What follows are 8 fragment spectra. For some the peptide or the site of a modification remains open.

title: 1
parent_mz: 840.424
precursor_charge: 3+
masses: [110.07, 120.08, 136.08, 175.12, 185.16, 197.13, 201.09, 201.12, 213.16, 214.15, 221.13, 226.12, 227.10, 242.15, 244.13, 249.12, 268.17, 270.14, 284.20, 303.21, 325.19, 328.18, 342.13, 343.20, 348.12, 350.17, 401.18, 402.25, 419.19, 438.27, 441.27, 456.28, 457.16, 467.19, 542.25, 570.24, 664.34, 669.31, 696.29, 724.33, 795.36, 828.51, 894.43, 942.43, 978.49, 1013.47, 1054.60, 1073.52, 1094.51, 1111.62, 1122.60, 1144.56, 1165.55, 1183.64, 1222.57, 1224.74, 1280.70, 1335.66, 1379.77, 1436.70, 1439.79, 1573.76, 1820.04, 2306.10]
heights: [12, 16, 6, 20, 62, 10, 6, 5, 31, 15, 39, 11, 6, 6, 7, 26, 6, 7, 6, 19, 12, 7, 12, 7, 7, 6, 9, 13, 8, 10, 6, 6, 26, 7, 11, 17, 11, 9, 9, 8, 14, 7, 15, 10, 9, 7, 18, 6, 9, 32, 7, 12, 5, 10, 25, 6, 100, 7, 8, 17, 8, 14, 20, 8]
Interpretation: LVASENIAFHTIGAAETEFDNLR picked at isotope +1 - 0.98
Ion assignments: 175.12 y1+; 402.25 y3+; 664.34 y5+; 894.43 y7+; 1094.51 y9+; 1165.55 y10+; 1222.57 y11+; 1335.66 y12+; 1436.70 y13+; 1573.76 y14+; 2306.10 y21+; 213.16 b2+; 284.20 b3+; 185.16 a2+; 242.15 int(IGA); 343.20 int(TIGA); 110.07 Imm-H; 120.08 Imm-F

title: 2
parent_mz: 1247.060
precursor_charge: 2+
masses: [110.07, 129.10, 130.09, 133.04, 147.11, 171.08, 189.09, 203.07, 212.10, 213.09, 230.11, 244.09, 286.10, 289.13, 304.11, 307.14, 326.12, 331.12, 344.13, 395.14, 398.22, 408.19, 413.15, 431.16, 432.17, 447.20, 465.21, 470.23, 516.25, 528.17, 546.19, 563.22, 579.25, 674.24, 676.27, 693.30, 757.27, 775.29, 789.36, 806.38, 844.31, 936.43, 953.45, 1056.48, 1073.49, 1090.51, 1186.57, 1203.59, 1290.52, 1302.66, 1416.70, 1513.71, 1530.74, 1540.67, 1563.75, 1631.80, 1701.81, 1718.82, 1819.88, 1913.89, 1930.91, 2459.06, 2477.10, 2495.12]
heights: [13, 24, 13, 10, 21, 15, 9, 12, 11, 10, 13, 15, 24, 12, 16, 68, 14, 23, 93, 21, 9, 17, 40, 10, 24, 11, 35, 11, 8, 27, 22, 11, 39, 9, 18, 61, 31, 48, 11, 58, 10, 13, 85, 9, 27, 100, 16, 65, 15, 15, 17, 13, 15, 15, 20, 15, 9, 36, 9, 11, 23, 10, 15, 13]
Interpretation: C[Pyro-carbamidomethyl]VTSDQTSTNNVLHFLNNGTC[Carbamidomethyl]K - 0.70; alternatively something unlisted - 0.30
Ion assignments: 147.11 y1+; 307.14 y2+; 408.19 y3+; 465.21 y4+; 579.25 y5+; 693.30 y6+; 806.38 y7+; 953.45 y8+; 1090.51 y9+; 1203.59 y10+; 1302.66 y11+; 1416.70 y12+; 1530.74 y13+; 1631.80 y14+; 1718.82 y15+; 1819.88 y16+; 344.13 b3+; 431.16 b4+; 546.19 b5+; 674.24 b6+; 775.29 b7+; 1290.52 b12+; 1540.67 b14+; 129.10 y1-H2O+; 130.09 y1-NH3+; 289.13 y2-H2O+; 447.20 y4-H2O+; 676.27 y6-NH3+; 789.36 y7-NH3+; 936.43 y8-NH3+; 1073.49 y9-NH3+; 1186.57 y10-NH3+; 1513.71 y13-NH3+; 1701.81 y15-NH3+; 1930.91 y17-NH3+; 326.12 b3-H2O+; 413.15 b4-H2O+; 528.17 b5-H2O+; 757.27 b7-H2O+; 844.31 b8-H2O+; 171.08 int(TS-H2O); 189.09 int(TS); 203.07 int(SD); 212.10 int(QT-H2O); 230.11 int(QT); 244.09 int(DQ); 286.10 int(TSD-H2O); 304.11 int(TSD); 331.12 int(SDQ); 398.22 int(LHF); 432.17 int(TSDQ); 110.07 Imm-H; 133.04 Imm-C(cam)

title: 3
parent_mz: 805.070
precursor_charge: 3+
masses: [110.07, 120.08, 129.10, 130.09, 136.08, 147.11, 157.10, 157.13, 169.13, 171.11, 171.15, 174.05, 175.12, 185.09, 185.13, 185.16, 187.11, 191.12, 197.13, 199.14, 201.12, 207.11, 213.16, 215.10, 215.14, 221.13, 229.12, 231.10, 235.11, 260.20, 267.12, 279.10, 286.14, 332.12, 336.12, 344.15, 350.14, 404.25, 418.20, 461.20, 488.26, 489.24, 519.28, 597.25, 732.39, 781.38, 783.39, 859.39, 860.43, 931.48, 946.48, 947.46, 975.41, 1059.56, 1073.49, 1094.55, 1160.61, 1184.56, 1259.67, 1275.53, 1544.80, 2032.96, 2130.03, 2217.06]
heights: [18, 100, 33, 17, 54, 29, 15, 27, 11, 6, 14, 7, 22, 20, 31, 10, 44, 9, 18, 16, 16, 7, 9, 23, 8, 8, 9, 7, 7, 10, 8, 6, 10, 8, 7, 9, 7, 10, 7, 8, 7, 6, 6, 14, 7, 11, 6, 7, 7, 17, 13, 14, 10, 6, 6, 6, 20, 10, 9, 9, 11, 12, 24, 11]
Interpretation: VVITEVTEEGNFYAQNVDLGSK picked at isotope +1 - 0.90
Ion assignments: 147.11 y1+; 404.25 y4+; 519.28 y5+; 732.39 y7+; 931.48 y9+; 1094.55 y10+; 199.14 b2+; 129.10 y1-H2O+; 130.09 y1-NH3+; 171.15 a2+; 286.14 int(DLG); 120.08 Imm-F; 136.08 Imm-Y

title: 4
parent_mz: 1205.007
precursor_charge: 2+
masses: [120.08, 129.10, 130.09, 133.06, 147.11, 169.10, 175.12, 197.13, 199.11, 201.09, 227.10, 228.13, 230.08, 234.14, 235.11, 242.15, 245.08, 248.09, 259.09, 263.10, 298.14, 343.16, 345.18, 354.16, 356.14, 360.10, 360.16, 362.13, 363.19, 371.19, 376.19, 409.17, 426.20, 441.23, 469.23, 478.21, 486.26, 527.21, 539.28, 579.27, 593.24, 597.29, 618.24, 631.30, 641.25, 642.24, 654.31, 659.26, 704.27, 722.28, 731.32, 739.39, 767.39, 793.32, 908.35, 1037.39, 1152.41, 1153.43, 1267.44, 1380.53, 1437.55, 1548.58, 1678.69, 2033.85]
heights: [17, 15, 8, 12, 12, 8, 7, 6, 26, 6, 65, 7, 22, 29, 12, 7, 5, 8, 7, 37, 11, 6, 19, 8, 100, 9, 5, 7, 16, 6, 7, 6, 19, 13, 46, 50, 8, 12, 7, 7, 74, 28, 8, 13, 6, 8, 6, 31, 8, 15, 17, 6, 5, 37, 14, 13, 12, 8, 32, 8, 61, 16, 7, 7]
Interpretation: FDIPEELQGIDDEDAEN[Deamidated]DESK - 0.99
Ion assignments: 147.11 y1+; 234.14 y2+; 363.19 y3+; 478.21 y4+; 593.24 y5+; 722.28 y6+; 793.32 y7+; 908.35 y8+; 1037.39 y9+; 1152.41 y10+; 1267.44 y11+; 1380.53 y12+; 1437.55 y13+; 1678.69 y15+; 263.10 b2+; 376.19 b3+; 731.32 b6+; 129.10 y1-H2O+; 130.09 y1-NH3+; 345.18 y3-H2O+; 704.27 y6-H2O+; 1548.58 y14-NH3+; 235.11 a2+; 199.11 int(PE-CO); 201.09 int(AE); 227.10 int(PE); 242.15 int(LQ); 245.08 int(DE); 259.09 int(EE); 356.14 int(PEE); 360.10 int(DDE); 371.19 int(ELQ); 469.23 int(IPEE); 597.29 int(PEELQ); 654.31 int(PEELQG); 120.08 Imm-F

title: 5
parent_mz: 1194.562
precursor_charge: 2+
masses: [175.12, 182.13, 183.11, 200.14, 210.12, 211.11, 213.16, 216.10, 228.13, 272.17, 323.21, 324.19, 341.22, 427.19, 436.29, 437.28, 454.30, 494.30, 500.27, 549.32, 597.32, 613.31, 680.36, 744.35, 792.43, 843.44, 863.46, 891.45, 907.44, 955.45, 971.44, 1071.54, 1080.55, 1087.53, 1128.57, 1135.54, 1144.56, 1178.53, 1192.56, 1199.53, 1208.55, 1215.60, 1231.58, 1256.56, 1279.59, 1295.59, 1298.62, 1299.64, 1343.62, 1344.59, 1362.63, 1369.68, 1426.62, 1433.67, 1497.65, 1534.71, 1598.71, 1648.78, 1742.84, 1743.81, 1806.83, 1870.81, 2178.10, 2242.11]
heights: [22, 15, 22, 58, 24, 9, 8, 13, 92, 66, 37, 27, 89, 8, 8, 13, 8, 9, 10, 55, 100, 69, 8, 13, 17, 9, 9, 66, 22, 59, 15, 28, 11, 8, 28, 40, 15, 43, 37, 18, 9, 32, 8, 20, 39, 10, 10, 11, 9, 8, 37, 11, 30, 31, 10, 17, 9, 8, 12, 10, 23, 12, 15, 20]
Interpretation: QVLLGTNTAM[Oxidation]SGPMPNM[Dioxidation]PPMPR - 0.85; alternatively something unlisted - 0.15
Ion assignments: 175.12 y1+; 272.17 y2+; 500.27 y4+; 597.32 y5+; 971.44 y8+; 1199.53 y10+; 1256.56 y11+; 228.13 b2+; 341.22 b3+; 454.30 b4+; 1426.62 y13-CH4SO+; 1598.71 y15-CH4SO+; 210.12 b2-H2O+; 211.11 b2-NH3+; 323.21 b3-H2O+; 324.19 b3-NH3+; 436.29 b4-H2O+; 437.28 b4-NH3+; 494.30 b5-NH3+; 200.14 a2+

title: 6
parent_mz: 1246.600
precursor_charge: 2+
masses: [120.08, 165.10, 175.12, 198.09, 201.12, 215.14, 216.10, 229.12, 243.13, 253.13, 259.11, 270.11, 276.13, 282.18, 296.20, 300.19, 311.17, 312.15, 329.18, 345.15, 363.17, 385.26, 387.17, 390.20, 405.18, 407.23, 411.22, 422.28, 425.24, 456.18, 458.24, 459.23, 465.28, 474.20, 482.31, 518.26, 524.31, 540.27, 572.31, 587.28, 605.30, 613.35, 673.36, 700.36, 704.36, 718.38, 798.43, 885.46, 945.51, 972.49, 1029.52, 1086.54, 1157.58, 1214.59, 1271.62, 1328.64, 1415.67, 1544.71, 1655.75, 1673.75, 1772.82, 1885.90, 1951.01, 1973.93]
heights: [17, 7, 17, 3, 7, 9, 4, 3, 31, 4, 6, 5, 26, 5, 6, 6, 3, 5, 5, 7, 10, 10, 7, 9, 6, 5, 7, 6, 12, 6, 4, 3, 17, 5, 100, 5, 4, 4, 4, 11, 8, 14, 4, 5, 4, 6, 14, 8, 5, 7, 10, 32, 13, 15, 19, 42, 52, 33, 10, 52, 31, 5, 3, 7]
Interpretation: LEFQSLVEESGGGAGGSSGQMPPLR picked at isotope +2 - 0.99
Ion assignments: 175.12 y1+; 385.26 y3+; 482.31 y4+; 613.35 y5+; 798.43 y7+; 885.46 y8+; 972.49 y9+; 1029.52 y10+; 1086.54 y11+; 1157.58 y12+; 1214.59 y13+; 1271.62 y14+; 1328.64 y15+; 1415.67 y16+; 1544.71 y17+; 1673.75 y18+; 1772.82 y19+; 1885.90 y20+; 243.13 b2+; 390.20 b3+; 518.26 b4+; 605.30 b5+; 718.38 b6+; 465.28 y4-NH3+; 1655.75 y18-H2O+; 587.28 b5-H2O+; 700.36 b6-H2O+; 215.14 a2+; 198.09 int(QS-H2O); 201.12 int(SL); 216.10 int(QS); 229.12 int(VE); 276.13 int(FQ); 282.18 int(SLV-H2O); 300.19 int(SLV); 329.18 int(QSL); 345.15 int(FQS-H2O); 363.17 int(FQS); 387.17 int(EFQ-H2O); 405.18 int(EFQ); 120.08 Imm-F

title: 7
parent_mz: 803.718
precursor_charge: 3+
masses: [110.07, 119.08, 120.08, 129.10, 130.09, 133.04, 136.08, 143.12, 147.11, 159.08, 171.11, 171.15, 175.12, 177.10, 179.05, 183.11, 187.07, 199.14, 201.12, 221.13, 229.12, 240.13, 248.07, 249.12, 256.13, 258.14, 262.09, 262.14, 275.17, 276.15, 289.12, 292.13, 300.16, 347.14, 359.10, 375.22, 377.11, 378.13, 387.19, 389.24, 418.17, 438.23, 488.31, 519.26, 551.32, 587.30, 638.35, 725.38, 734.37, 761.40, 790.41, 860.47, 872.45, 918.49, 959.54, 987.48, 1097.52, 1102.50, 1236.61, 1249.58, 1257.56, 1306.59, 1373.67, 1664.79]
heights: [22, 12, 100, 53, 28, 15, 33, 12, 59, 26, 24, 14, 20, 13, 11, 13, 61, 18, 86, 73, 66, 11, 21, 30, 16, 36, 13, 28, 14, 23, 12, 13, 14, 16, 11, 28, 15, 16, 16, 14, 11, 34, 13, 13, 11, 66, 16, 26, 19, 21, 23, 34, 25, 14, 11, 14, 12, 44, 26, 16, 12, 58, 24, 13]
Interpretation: VESC[Carbamidomethyl]VAVAGYHN[Deamidated]GNFLSDVIEK - 0.70; alternatively VESC[Carbamidomethyl]VAVAGYHNGN[Deamidated]FLSDVIEK - 0.10; alternatively something unlisted - 0.20
Ion assignments for the leading candidate: 147.11 y1+; 276.15 y2+; 389.24 y3+; 488.31 y4+; 1236.61 y11+; 1373.67 y12+; 1664.79 y15+; 229.12 b2+; 129.10 y1-H2O+; 130.09 y1-NH3+; 258.14 y2-H2O+; 201.12 a2+; 292.13 int(AGY); 347.14 int(SC[Carbamidomethyl]V); 359.10 int(ESC[Carbamidomethyl]-H2O); 377.11 int(ESC[Carbamidomethyl]); 418.17 int(SC[Carbamidomethyl]VA); 110.07 Imm-H; 120.08 Imm-F; 133.04 Imm-C(cam); 136.08 Imm-Y

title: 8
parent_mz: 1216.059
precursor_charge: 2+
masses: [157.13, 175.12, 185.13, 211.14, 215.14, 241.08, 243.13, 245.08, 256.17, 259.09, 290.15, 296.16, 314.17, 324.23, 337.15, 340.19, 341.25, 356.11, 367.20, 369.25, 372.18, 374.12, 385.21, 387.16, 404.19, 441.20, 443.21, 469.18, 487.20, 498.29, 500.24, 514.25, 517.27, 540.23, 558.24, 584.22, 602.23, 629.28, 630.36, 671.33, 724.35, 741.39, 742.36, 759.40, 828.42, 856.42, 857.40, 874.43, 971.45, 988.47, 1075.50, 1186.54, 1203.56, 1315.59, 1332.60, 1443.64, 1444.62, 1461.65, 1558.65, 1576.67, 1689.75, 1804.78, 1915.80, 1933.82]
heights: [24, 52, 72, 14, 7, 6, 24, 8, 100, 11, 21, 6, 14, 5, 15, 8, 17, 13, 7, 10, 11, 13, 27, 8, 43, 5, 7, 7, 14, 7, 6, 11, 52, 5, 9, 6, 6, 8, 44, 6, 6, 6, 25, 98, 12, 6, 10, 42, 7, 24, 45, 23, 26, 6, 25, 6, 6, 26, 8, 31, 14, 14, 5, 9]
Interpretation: IAALEEDLDEEQSNN[Deamidated]EILNDR - 0.99
Ion assignments: 175.12 y1+; 290.15 y2+; 404.19 y3+; 517.27 y4+; 630.36 y5+; 759.40 y6+; 874.43 y7+; 988.47 y8+; 1075.50 y9+; 1203.56 y10+; 1332.60 y11+; 1461.65 y12+; 1576.67 y13+; 1689.75 y14+; 1804.78 y15+; 1933.82 y16+; 185.13 b2+; 256.17 b3+; 369.25 b4+; 498.29 b5+; 742.36 b7+; 1443.64 b13+; 387.16 y3-NH3+; 500.24 y4-NH3+; 741.39 y6-H2O+; 856.42 y7-H2O+; 857.40 y7-NH3+; 971.45 y8-NH3+; 1186.54 y10-NH3+; 1444.62 y12-NH3+; 1558.65 y13-H2O+; 1915.80 y16-H2O+; 724.35 b7-H2O+; 157.13 a2+; 341.25 a4+; 215.14 int(LE-CO); 241.08 int(EE-H2O); 243.13 int(LE); 245.08 int(ED); 259.09 int(EE); 296.16 int(ALE-H2O); 314.17 int(ALE); 356.11 int(EED-H2O); 372.18 int(LEE); 374.12 int(EED); 385.21 int(AALE); 443.21 int(ALEE); 487.20 int(LEED)

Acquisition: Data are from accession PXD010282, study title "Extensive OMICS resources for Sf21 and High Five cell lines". Organisms in this study: Spodoptera frugiperda and Trichoplusia ni. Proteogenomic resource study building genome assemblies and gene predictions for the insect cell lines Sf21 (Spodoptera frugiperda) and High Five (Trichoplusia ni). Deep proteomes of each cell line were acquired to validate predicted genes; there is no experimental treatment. Digestion of the proteins employed trypsin. The software merged each recognised isotope cluster into one peak at charge 1.